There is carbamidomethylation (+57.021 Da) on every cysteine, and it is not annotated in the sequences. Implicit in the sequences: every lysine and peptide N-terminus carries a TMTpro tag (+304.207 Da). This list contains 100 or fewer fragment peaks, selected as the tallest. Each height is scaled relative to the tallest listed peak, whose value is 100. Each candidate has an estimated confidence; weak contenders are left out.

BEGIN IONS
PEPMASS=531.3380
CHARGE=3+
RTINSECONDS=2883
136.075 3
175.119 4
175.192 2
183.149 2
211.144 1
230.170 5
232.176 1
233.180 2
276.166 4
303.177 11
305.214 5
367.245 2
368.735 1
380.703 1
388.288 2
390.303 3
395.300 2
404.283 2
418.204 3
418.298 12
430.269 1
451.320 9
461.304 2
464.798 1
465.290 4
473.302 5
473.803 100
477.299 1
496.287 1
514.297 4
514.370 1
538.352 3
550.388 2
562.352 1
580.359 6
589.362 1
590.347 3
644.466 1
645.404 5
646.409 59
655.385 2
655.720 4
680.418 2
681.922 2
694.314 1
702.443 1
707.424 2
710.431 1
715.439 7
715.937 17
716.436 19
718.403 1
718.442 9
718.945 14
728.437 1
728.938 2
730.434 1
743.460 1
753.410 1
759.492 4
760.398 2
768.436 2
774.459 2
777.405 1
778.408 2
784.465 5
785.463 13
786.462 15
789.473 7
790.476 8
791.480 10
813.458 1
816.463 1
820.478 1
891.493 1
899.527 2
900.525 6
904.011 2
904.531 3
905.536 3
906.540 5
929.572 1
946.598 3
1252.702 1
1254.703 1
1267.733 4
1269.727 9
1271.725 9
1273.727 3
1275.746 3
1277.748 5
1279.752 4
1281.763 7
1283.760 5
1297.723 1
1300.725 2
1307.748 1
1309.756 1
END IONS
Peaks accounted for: int(PI-CO) at 183.149; int(PI) at 211.144; tag ion at 305.214; int(PIR) at 367.245; y3++ at 368.735; a1 at 390.303; b1 at 418.298; y1 at 451.320; y5-H2O++ at 464.798; y5-NH3++ at 465.290; y5++ at 473.803; int(PIRE) at 496.287; y2-H2O at 562.352; y2 at 580.359; b3 at 646.409; b4 at 743.460; y5-NH3 at 929.572; y5 at 946.598
Candidates:
  LLDPIREK (98%)
Molecular formula: C60[13C]14H128N14[15N]4O19 | Monoisotopic mass: 1590.9954 Da | Precursor error: -2.0 ppm | Protein's organism: Homo sapiens | Measured neutral mass: 1590.992 Da | Stretches of unproven order: L2-D3

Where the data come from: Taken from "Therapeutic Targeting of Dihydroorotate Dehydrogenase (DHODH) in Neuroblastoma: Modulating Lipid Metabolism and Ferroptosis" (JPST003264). Sample species: Homo sapiens. The sample: strain: SK-N-BE(2)C; material: cells; medium: DMEM with 10% fetal bovine serum; mixed conditions: Regorafenib vs DMSO vehicle, DHODH shRNA knockdown vs LacZ control; fraction: fraction 7. Protease used: trypsin. Run on Orbitrap Fusion Lumos, fragmented with HCD.